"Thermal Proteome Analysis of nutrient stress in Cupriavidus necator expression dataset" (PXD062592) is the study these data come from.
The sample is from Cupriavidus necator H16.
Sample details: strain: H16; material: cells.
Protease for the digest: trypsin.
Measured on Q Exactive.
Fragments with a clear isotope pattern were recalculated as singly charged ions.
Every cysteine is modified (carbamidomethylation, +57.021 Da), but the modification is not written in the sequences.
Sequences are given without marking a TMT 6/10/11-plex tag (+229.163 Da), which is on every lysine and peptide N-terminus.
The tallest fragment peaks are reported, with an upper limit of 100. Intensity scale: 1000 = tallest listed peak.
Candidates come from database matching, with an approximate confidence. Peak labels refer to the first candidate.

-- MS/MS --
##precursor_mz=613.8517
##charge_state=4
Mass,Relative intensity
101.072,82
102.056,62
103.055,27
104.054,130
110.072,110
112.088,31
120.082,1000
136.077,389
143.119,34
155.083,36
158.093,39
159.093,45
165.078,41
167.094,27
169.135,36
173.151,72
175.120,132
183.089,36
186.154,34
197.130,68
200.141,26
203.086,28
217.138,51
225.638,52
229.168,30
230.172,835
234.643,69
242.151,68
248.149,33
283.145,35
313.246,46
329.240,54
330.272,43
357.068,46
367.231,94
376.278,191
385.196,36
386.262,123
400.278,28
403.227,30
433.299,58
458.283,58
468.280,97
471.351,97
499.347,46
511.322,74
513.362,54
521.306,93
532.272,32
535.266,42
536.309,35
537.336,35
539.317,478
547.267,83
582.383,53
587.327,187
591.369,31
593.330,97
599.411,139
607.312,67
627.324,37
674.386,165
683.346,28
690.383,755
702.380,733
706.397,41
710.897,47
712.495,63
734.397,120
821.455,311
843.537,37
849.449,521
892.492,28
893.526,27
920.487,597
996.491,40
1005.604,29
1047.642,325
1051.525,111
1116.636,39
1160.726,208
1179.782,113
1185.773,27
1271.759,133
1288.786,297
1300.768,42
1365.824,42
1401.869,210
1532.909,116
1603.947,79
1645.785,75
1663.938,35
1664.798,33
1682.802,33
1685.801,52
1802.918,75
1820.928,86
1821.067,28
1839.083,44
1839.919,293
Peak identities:
376.278,y1
536.309,y2
593.330,y3
690.383,y4
1047.642,y5
1160.726,y6
1288.786,y7
1401.869,y8
1532.909,y9
1603.947,y10
367.231,b1
468.280,b2
234.643,b2^2+
539.317,b3
702.380,b4
849.449,b5
920.487,b6
1051.525,b7
1271.759,y7-NH3
225.638,b2-H2O^2+
521.306,b3-H2O
511.322,a3
674.386,a4
821.455,a5
892.492,a6
155.083,int. PG
203.086,int. AM
242.151,int. LQ
471.351,int. LK
599.411,int. QLK
712.495,int. LQLK
101.072,immonium Q
104.054,immonium M
110.072,immonium H
120.082,immonium F
136.077,immonium Y
230.172,intact tag
Rank 1: HTAYFAMLQLKPGCK, firm, 99%
Modifications: only the fixed ones; Monoisotopic mass: 2451.3739 Da; Share of listed intensity explained: 72%; Bonds covered: 14 of 14; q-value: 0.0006; From protein: D-lactate dehydrogenase (cytochrome) (dld, Q0K755); Position in protein: 332-346; Organism: Cupriavidus necator; Precursor neutral mass: 2451.378 Da